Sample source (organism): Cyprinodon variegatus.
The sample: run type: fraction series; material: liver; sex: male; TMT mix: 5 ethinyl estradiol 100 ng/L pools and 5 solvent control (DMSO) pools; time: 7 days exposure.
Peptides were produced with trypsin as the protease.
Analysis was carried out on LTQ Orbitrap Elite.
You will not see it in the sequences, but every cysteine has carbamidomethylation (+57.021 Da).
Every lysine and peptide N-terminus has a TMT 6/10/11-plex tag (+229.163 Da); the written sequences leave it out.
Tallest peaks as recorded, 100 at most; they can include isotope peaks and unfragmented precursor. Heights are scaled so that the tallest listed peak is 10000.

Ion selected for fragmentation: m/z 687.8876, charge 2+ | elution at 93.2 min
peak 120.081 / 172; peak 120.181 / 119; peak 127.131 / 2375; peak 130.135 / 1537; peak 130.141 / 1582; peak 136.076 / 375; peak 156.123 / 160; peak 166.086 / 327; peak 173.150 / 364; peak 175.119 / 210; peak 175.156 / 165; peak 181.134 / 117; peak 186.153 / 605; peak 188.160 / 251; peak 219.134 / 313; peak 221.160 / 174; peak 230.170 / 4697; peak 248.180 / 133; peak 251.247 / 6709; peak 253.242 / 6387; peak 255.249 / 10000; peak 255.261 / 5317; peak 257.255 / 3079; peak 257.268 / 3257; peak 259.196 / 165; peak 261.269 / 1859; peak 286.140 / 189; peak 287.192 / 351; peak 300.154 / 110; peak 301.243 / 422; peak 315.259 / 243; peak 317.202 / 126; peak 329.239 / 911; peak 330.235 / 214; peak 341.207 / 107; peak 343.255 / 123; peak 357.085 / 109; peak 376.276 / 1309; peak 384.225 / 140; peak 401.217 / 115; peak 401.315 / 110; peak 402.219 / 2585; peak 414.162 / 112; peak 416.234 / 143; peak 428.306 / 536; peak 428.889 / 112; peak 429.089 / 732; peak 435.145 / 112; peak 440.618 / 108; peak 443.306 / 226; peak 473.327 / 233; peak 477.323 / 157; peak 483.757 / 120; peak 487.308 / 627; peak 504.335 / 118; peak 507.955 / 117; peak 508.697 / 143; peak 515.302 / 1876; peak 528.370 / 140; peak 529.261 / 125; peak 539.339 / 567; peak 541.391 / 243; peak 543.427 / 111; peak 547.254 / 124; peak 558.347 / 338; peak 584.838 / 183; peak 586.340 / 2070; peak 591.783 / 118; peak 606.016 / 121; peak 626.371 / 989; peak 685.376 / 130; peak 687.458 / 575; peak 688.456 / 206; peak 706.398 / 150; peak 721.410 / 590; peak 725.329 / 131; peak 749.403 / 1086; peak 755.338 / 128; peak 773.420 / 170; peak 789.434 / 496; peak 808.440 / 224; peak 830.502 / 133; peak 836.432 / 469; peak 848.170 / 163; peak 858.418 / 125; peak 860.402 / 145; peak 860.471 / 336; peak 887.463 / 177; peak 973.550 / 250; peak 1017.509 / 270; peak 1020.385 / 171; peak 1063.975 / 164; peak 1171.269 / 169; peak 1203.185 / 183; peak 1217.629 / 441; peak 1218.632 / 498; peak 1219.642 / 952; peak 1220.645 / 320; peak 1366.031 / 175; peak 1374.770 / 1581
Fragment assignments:
- 376.276: y1
- 539.339: y2
- 626.371: y3
- 789.434: y4
- 860.471: y5
- 973.550: y6
- 287.192: b1
- 402.219: b2
- 515.302: b3
- 586.340: b4
- 749.403: b5
- 836.432: b6
- 259.196: a1
- 487.308: a3
- 558.347: a4
- 721.410: a5
- 808.440: a6
- 1374.770: precursor
- 136.076: imm. Y
- 230.170: whole tag
- 127.131: reporter
- 130.135: reporter
- 130.141: reporter
Possible identities:
1) GDLAYSYK [99%]
Calculated monoisotopic mass: 1373.7597 Da; Matched intensity: 34%; Bonds covered: 7 of 7; Protein match: protein disulfide-isomerase (A0A3Q2GEX1)